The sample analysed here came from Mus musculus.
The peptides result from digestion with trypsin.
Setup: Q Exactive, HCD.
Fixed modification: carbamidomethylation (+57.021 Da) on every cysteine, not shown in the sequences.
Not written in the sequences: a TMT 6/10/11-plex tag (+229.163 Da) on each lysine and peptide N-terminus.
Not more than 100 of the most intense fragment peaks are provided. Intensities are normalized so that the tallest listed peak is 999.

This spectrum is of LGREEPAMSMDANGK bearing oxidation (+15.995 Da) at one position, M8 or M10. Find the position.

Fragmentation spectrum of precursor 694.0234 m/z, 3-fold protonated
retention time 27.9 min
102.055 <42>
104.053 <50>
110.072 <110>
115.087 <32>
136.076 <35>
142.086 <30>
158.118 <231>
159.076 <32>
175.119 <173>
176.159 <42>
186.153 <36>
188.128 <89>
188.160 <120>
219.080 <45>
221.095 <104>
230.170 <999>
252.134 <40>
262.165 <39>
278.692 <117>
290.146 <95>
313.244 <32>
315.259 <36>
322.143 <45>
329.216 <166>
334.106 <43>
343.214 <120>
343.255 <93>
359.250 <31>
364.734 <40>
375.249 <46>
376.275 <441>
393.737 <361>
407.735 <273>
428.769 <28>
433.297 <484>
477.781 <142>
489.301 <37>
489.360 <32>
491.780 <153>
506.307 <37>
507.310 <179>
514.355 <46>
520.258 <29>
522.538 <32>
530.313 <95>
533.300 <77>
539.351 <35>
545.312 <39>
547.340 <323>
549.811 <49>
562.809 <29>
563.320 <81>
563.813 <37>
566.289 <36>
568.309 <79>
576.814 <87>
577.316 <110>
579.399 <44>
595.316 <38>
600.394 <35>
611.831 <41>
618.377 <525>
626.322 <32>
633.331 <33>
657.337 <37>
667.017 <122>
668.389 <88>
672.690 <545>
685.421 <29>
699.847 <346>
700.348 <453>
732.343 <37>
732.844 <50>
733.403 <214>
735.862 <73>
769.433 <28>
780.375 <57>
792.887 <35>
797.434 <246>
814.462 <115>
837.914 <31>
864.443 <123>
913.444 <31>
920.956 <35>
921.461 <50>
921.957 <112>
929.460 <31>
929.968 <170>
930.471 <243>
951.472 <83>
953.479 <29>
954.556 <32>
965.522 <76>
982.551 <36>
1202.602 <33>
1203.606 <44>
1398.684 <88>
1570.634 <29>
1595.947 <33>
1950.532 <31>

Checked against y6 at 864.443 and y7 at 951.472: M8 fits, no fit for M10. LGREEPAM[+15.9949]SMDANGK, with M8 as the site.

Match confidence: 99%
Assignments:
y1 376.275
y2 433.297
y3 547.340
y4 618.377
y5 733.403
y6 864.443
y7 951.472
b1 343.255
b3(2+) 278.692
b4 685.421
b4(2+) 343.214
b5 814.462
b5(2+) 407.735
b7 982.551
b7(2+) 491.780
y1-17 359.250
y3-17 530.313
y10-64 1202.602
b3-17 539.351
b4-17 668.389
b5-17 797.434
b7-17 965.522
b11-64 1398.684
a1 315.259
a7 954.556
parent-64(3+) 672.690
internal SMD 334.106
E immonium 102.055
M immonium 104.053
tag ion 230.170
y10-64 13C 1203.606